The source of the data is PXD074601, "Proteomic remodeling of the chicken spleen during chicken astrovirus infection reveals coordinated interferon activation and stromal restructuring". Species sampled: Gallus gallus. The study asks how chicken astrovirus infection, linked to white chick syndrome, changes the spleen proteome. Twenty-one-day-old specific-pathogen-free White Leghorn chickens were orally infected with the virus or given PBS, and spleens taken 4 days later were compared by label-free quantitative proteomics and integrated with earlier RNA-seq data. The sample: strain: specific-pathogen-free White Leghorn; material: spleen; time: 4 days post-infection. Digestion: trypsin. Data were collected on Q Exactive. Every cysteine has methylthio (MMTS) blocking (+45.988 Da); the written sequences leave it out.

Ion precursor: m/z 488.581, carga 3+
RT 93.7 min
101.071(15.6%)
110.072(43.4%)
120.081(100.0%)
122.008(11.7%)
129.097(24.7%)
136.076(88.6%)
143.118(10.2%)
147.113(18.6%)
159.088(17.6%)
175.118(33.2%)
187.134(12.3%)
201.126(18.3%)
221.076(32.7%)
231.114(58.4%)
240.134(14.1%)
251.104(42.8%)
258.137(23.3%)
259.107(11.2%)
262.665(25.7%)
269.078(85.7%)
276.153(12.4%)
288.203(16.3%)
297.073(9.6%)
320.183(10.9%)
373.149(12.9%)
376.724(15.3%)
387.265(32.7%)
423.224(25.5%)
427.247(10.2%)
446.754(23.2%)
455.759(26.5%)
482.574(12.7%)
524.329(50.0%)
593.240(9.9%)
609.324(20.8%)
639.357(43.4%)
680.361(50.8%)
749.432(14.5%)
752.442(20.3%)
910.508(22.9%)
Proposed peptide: QFDYGTLDHVIR (0.99)
Calculated mass: 1462.7205 Da
Intensity explained: 52%
Cleavages seen: 7 of 11
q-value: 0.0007
Assigned peaks:
101.071(15.6%) (a1+)
110.072(43.4%) (immonium H)
120.081(100.0%) (immonium F)
122.008(11.7%) (?)
129.097(24.7%) (?)
136.076(88.6%) (immonium Y)
143.118(10.2%) (?)
147.113(18.6%) (?)
159.088(17.6%) (?)
175.118(33.2%) (y1+)
187.134(12.3%) (?)
201.126(18.3%) (?)
221.076(32.7%) (?)
231.114(58.4%) (?)
240.134(14.1%) (?)
251.104(42.8%) (?)
258.137(23.3%) (?)
259.107(11.2%) (b2-NH3+)
262.665(25.7%) (y4++)
269.078(85.7%) (?)
276.153(12.4%) (?)
288.203(16.3%) (y2+)
297.073(9.6%) (?)
320.183(10.9%) (y5++)
373.149(12.9%) (b3-H2O+)
376.724(15.3%) (y6++)
387.265(32.7%) (?)
423.224(25.5%) (?)
427.247(10.2%) (y7++)
446.754(23.2%) (y8-H2O++)
455.759(26.5%) (y8++)
482.574(12.7%) (precursor-H2O+++)
524.329(50.0%) (y4+)
593.240(9.9%) (b5-H2O+)
609.324(20.8%) (?)
639.357(43.4%) (y5+)
680.361(50.8%) (?)
749.432(14.5%) (?)
752.442(20.3%) (y6+)
910.508(22.9%) (y8+)